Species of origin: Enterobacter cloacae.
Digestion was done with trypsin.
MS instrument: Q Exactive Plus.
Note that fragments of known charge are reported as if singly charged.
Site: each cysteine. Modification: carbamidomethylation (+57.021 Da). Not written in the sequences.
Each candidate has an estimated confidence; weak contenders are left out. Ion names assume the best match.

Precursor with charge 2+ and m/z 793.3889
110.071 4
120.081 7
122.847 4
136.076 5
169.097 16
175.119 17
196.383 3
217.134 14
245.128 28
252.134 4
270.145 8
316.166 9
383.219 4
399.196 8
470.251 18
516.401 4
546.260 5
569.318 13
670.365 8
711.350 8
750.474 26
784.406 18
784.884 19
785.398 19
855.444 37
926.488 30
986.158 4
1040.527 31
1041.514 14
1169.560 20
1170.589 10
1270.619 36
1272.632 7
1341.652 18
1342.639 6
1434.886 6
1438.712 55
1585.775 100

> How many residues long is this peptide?
15 amino acid residues.

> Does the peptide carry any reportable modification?
No.

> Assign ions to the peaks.
175.119 → y1+ +R
383.219 → y3+ +HA
470.251 → y4+ +S
569.318 → y5+ +V
670.365 → y6+ +T
784.406 → y7+ +N
855.444 → y8+ +A
926.488 → y9+ +A
1040.527 → y10+ +N
1169.560 → y11+ +E
1270.619 → y12+ +T
1341.652 → y13+ +A
1438.712 → y14+ +P
245.128 → b2+ +FP
316.166 → b3+ +A
546.260 → b5+ +TE
711.350 → y14-NH3++
399.196 → b4-H2O+
217.134 → a2+
784.884 → parent-NH3++
1585.775 → parent+
169.097 → int PA
252.134 → int PAT-H2O
270.145 → int PAT
110.071 → imm H
120.081 → imm F

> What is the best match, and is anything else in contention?
  FPATENAANTVSHAR (99%)

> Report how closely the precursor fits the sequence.
The calculated m/z comes out at 793.3895, for an error of -0.8 ppm.

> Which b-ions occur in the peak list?
b2, b3 and b5.

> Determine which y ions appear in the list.
y1, y3, y4, y5, y6, y7, y8, y9, y10, y11, y12, y13 and y14.